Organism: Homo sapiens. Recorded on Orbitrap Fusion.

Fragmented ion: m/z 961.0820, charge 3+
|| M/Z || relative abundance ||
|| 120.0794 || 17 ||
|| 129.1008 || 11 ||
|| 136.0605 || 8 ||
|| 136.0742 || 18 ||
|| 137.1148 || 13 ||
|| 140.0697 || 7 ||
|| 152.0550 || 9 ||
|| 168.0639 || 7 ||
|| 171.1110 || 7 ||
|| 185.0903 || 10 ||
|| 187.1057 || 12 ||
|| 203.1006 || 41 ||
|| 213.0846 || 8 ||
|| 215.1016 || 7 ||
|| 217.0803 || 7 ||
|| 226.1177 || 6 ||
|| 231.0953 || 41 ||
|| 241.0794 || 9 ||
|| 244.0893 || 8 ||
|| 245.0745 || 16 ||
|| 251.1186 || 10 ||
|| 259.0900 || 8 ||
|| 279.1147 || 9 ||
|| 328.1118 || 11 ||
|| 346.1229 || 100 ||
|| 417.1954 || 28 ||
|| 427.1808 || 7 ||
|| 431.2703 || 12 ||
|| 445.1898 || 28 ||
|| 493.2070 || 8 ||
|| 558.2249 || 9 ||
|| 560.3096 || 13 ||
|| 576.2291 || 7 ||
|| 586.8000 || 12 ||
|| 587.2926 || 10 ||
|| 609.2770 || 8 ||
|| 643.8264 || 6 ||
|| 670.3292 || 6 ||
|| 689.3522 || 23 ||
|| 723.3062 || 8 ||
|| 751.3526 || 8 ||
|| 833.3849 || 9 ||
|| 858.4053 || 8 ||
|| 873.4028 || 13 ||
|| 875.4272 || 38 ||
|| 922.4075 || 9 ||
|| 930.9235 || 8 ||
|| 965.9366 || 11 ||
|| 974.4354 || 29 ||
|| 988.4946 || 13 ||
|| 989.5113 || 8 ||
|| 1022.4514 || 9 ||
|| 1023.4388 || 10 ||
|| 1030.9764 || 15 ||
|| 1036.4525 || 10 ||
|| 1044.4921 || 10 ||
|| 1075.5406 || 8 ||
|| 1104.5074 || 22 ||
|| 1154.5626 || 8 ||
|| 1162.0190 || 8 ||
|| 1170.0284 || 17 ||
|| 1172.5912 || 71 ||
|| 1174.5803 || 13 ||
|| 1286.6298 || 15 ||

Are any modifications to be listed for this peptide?
Yes. Modification(s): phosphorylation on S12.

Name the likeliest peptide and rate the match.
TEDVMFISDNES[+79.9663]FNPSLWEEQRK
Reliability: secure, 98%

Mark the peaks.
b3+	346.1229
y9+	1172.5912
b2+	231.0953
a2+	203.1006
y6+	875.4272
y16-H3PO4++	974.4354
a4+	417.1954
b4+	445.1898
y5+	689.3522
y18-H3PO4++	1104.5074
Imm-F	120.0794
y19-H3PO4++	1170.0284
internal-ED	245.0745
y10+	1286.6298
y17-H3PO4++	1030.9764
y14-H3PO4++	873.4028
y4+	560.3096
y7+	988.4946
y9++	586.8000
internal-DV-CO	187.1057
y3+	431.2703
y1-H2O+	129.1008
b3-H2O+	328.1118
internal-PS	185.0903
internal-MF-CO	251.1186
y9++ 13C	587.2926
y16++	1023.4388
internal-EE-H2O	241.0794
internal-MF	279.1147
y14++	922.4075
b5-H2O+	558.2249
y6-NH3+	858.4053
b6+	723.3062
y15-H3PO4++	930.9235
y9-H2O+	1154.5626
y8+	1075.5406
b2-H2O+	213.0846
internal-DVMF	493.2070
internal-NE	244.0893
internal-EE	259.0900
y7+ 13C	989.5113
b4-H2O+	427.1808
internal-DV	215.1016
internal-ED-CO	217.0803
b5+	576.2291
y10++	643.8264

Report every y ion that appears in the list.
y3, y4, y5, y6, y7, y8, y9, y10, y14 and y16.